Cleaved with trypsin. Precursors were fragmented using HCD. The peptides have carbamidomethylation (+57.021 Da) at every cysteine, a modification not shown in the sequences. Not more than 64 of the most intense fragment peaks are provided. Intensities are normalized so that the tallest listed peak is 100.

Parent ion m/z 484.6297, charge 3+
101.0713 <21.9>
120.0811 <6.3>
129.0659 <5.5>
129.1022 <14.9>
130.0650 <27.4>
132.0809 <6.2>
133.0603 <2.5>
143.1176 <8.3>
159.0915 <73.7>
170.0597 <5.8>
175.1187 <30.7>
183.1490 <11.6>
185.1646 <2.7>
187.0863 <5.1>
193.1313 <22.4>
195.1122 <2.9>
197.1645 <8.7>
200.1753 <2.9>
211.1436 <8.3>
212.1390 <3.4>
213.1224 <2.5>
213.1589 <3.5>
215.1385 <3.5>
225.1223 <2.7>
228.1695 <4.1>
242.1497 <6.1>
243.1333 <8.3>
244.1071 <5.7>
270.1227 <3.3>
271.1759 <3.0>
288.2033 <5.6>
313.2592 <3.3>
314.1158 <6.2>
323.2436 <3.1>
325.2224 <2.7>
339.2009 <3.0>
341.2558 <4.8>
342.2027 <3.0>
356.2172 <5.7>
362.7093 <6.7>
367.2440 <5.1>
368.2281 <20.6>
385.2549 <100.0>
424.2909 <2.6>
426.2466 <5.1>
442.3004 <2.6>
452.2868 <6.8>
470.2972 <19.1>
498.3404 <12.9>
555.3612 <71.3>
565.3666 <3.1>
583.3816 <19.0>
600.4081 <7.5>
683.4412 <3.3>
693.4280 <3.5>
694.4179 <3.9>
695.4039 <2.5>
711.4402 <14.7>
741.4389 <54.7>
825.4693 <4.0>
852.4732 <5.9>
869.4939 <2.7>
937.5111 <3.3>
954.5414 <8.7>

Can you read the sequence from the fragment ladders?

The precursor ion (m/z 484.6297, charge 3+) has a neutral mass of 1450.867 Da.

y series (read from the C-terminus; start 19.018, water plus a proton):
y1 175.1187: +156.1009 = R
y2 288.2033: +113.0846 = L/I
y3 385.2549: +97.0516 = P
y4 498.3404: +113.0855 = L/I
y5 555.3612: +57.0208 = G
y6 741.4389: +186.0777 = W
y7 869.4939: +128.0550 = Q
From the last y ion to the intact peptide (MH+): 582.38 = a gap, not read here

b-ion series, N-terminus onward, starting at 1.007 (a proton):
b2 228.1695: +227.1622 = possibly K + V
b3 341.2558: +113.0863 = L/I
b4 470.2972: +129.0414 = E
b5 583.3816: +113.0844 = L/I
b6 711.4402: +128.0586 = Q
b8 954.5414: +243.1012 = possibly D + Q, or E + N, or G + W

From these steps alone: <gap 227.1622>LELQWGLPLR. Mass does not tell L from I, so L stands for either.

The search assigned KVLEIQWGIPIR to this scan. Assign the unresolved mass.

KV accounts for the 227.1622 gap (calc. 227.163).
The whole peptide comes to 1450.866 Da, against 1450.867 measured.

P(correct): 99%
Peak annotations: 101.0713 = imm Q, 159.0915 = imm W, 175.1187 = y1, 185.1646 = internal VL-CO, 193.1313 = y3^2, 200.1753 = a2, 211.1436 = b2-NH3, 213.1589 = internal VL, 215.1385 = internal LE-CO, 225.1223 = internal LE-H2O, 228.1695 = b2, 242.1497 = internal IQ, 243.1333 = internal LE, 244.1071 = internal WG, 271.1759 = y2-NH3, 288.2033 = y2, 313.2592 = a3, 323.2436 = b3-H2O, 341.2558 = b3, 342.2027 = internal VLE, 356.2172 = internal LEI, 362.7093 = y6-NH3^2, 367.2440 = y3-H2O, 368.2281 = y3-NH3, 385.2549 = y3, 442.3004 = a4, 452.2868 = b4-H2O, 470.2972 = b4, 498.3404 = y4, 555.3612 = y5, 565.3666 = b5-H2O, 583.3816 = b5, 683.4412 = a6, 693.4280 = b6-H2O, 694.4179 = b6-NH3, 711.4402 = b6, 741.4389 = y6, 852.4732 = y7-NH3, 869.4939 = y7, 937.5111 = b8-NH3, 954.5414 = b8